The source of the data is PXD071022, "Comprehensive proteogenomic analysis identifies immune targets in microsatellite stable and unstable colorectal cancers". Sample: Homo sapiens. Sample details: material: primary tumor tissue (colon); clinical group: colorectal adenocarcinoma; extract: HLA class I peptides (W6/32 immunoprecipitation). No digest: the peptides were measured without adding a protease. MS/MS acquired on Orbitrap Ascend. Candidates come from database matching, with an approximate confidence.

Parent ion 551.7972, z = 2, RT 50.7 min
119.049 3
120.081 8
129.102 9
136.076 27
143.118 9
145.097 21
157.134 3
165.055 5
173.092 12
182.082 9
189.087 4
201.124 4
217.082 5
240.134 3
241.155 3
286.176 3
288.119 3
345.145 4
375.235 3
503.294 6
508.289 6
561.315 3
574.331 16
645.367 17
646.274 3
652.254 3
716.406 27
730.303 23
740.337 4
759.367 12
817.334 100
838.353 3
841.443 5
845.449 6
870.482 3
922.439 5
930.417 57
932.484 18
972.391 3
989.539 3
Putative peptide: GLSEAAAQSRL [0.99]
Modifications: none | Chemical formula: C45H79N15O17 | Share of listed intensity explained: 23% | Bonds covered: 7 of 10 | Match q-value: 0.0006 | Protein: Bifunctional coenzyme A synthase (COASY, Q13057) | Position in protein: 505-515 | Measured neutral mass: 1101.580 Da | Residues whose order the peaks leave open: G1-L2, S9-L11
Peak assignments:
119.049 3 ?
120.081 8 ?
129.102 9 ?
136.076 27 ?
143.118 9 a2
145.097 21 ?
157.134 3 ?
165.055 5 ?
173.092 12 ?
182.082 9 ?
189.087 4 ?
201.124 4 ?
217.082 5 ?
240.134 3 b3-H2O
241.155 3 ?
286.176 3 ?
288.119 3 int. SEA
345.145 4 ?
375.235 3 y3
503.294 6 y4
508.289 6 ?
561.315 3 ?
574.331 16 y5
645.367 17 y6
646.274 3 ?
652.254 3 ?
716.406 27 y7
730.303 23 ?
740.337 4 ?
759.367 12 ?
817.334 100 ?
838.353 3 ?
841.443 5 ?
845.449 6 y8
870.482 3 ?
922.439 5 ?
930.417 57 ?
932.484 18 y9
972.391 3 ?
989.539 3 ?